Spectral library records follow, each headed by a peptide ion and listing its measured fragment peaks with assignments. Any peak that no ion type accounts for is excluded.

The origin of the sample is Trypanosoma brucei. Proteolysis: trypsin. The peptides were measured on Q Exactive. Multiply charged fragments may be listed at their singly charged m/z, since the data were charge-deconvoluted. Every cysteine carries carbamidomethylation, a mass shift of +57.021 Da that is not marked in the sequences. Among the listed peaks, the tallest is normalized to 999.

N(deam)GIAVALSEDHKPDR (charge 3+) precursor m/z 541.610
BEGIN PEAKS
> [102.06,192] (E immonium)
> [110.07,161] (H immonium)
> [175.12,753] (y1)
> [242.15,345] (int GIA)
> [258.15,166] (a3)
> [286.14,296] (b3)
> [326.68,103] (y5(2+))
> [329.18,205] (a4)
> [357.18,133] (b4)
> [387.20,384] (y3)
> [492.23,239] (y8(2+))
> [515.30,110] (y4)
> [625.31,160] (y11-NH3(2+))
> [652.35,296] (y5)
> [767.38,111] (y6)
> [983.45,234] (y8)
> [1096.54,439] (y9)
> [1149.56,206] (y10-H2O)
> [1167.58,999] (y10)
> [1266.64,501] (y11)
> [1337.68,763] (y12)
END PEAKS
Match confidence: 0.90

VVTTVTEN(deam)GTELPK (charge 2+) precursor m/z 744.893
BEGIN PEAKS
> [129.10,228] (y1-H2O)
> [130.09,176] (y1-NH3)
> [147.11,187] (y1)
> [171.15,654] (a2)
> [173.13,98] (int VT-CO)
> [185.09,164] (int TT-H2O)
> [199.14,590] (b2)
> [201.12,57] (int VT)
> [203.10,81] (int TT)
> [226.16,56] (y2-H2O)
> [244.17,542] (y2)
> [282.18,67] (b3-H2O)
> [284.16,225] (int VTT-H2O)
> [300.19,84] (b3)
> [302.17,31] (int VTT)
> [357.25,65] (y3)
> [383.23,400] (b4-H2O)
> [401.24,36] (b4)
> [626.36,77] (y6-H2O)
> [644.36,268] (y6)
> [759.39,383] (y7)
> [888.43,219] (y8)
> [989.48,999] (y9)
> [1088.54,150] (y10)
> [1189.58,162] (y11)
> [1290.62,201] (y12)
END PEAKS
Match confidence: 0.99

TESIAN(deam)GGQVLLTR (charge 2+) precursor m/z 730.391
BEGIN PEAKS
> [101.07,30] (Q immonium)
> [102.06,29] (E immonium)
> [173.13,168] (int SI-CO)
> [175.12,95] (y1)
> [201.12,113] (int SI)
> [203.10,207] (a2)
> [213.09,19] (b2-H2O)
> [215.14,17] (int LT)
> [231.10,324] (b2)
> [272.16,24] (int SIA)
> [276.17,67] (y2)
> [300.12,403] (b3-H2O)
> [318.13,273] (b3)
> [341.22,50] (int QVL)
> [389.25,71] (y3)
> [403.22,42] (a4)
> [413.20,90] (b4-H2O)
> [431.22,18] (b4)
> [484.24,24] (b5-H2O)
> [502.34,77] (y4)
> [601.41,53] (y5)
> [786.49,82] (y7)
> [843.51,332] (y8)
> [941.51,29] (y9-NH3)
> [958.53,701] (y9)
> [1011.56,49] (y10-H2O)
> [1029.57,999] (y10)
> [1142.65,96] (y11)
> [1229.69,190] (y12)
END PEAKS
Match confidence: 0.99

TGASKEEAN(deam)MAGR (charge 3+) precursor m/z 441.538
BEGIN PEAKS
> [102.06,353] (E immonium)
> [104.05,275] (M immonium)
> [131.08,453] (a2)
> [141.07,119] (b2-H2O)
> [158.09,238] (y1-NH3)
> [159.08,819] (b2)
> [175.12,586] (y1)
> [215.11,118] (y2-NH3)
> [232.14,437] (y2)
> [303.18,943] (y3)
> [434.22,896] (y4)
> [549.25,557] (y5)
> [620.28,464] (y6)
> [731.32,201] (y7-H2O)
> [749.32,564] (y7)
> [878.37,999] (y8)
> [889.39,163] (b9)
> [1006.46,303] (y9)
> [1075.48,205] (y10-H2O)
> [1093.50,440] (y10)
> [1164.53,315] (y11)
> [1203.54,321] (y12-H2O)
> [1221.55,827] (y12)
END PEAKS
Match confidence: 0.99